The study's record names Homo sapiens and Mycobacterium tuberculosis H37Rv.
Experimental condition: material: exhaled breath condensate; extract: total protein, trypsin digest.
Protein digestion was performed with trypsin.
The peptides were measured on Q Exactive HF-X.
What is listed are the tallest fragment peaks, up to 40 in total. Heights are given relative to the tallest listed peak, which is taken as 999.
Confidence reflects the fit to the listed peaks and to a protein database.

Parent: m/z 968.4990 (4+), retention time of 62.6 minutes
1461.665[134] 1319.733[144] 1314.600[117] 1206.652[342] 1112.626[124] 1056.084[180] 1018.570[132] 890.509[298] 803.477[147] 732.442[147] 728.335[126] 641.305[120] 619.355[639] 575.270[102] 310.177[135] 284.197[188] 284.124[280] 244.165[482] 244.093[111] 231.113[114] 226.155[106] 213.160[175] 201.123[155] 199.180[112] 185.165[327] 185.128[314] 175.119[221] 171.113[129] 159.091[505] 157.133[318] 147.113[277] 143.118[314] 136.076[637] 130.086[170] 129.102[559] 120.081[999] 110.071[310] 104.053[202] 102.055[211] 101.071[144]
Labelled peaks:
175.119	y1
619.355	y5
732.442	y6
803.477	y7
890.509	y8
1018.570	y9
1206.652	y11
1319.733	y12
1056.084	y19^2
1112.626	y20^2
641.305	b6
728.335	b7
1314.600	b13
1461.665	b14
102.055	a1
143.118	int LG-CO
157.133	int AI-CO
171.113	int LG
185.128	int AI
201.123	int LS
244.093	int NE
101.071	immonium Q
110.071	immonium H
120.081	immonium F
136.076	immonium Y
159.091	immonium W
Proposed peptide: EGFGHLSPTGTTEFWLGNEKIHLISTQSAIPYALR [0.90]
Elemental formula: C177H268N46O52; Calculated monoisotopic mass: 3869.9741 Da; Precursor error: -1.9 ppm; Cleavages seen: 14 of 34; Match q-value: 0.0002; Protein match: Fibrinogen gamma chain (FGG, P02679); Neutral mass: 3869.967 Da